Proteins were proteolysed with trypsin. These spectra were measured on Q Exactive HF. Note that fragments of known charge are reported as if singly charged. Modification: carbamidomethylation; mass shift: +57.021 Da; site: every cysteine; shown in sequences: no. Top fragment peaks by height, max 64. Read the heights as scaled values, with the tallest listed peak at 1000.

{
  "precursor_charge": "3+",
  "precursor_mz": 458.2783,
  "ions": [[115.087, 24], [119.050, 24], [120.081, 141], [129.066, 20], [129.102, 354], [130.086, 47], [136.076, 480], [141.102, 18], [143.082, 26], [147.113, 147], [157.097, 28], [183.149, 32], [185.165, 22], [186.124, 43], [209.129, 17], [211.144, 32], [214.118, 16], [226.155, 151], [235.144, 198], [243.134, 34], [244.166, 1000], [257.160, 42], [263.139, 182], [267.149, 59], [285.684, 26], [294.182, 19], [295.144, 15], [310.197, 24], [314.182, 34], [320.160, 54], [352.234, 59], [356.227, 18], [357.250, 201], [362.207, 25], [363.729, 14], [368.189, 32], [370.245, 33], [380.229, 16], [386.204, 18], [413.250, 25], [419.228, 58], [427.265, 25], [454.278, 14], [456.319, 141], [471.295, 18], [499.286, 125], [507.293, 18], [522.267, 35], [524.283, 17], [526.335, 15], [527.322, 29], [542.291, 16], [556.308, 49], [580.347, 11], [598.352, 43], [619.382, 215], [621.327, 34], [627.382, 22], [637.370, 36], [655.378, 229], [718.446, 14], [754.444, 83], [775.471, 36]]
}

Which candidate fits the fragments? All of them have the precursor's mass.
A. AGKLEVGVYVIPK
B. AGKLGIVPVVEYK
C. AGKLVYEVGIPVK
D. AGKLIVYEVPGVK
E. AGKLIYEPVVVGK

The peptide is AGKLEVGVYVIPK (A). Tally of matched b and y ions: 15 for A, 5 for B, 5 for C, 4 for D and 4 for E.

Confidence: 0.99
Annotation: b3-18^2 (120.081) | b2 (129.066) | y1-18 (129.102) | y1-17 (130.086) | immonium Y (136.076) | y1 (147.113) | int(VG) (157.097) | int(IP-28) (183.149) | int(GK) (186.124) | int(IP) (211.144) | y2-18 (226.155) | int(VY-28) (235.144) | int(LE) (243.134) | y2 (244.166) | b3 (257.160) | int(VY) (263.139) | y5^2 (310.197) | int(GVY) (320.160) | b4-18 (352.234) | y3 (357.250) | int(VYV) (362.207) | b4 (370.245) | int(VGVY) (419.228) | y4 (456.319) | a5 (471.295) | b5 (499.286) | b6-18 (580.347) | b6 (598.352) | y5 (619.382) | a7 (627.382) | b7-18 (637.370) | b7 (655.378) | y6 (718.446) | b8 (754.444) | y7 (775.471)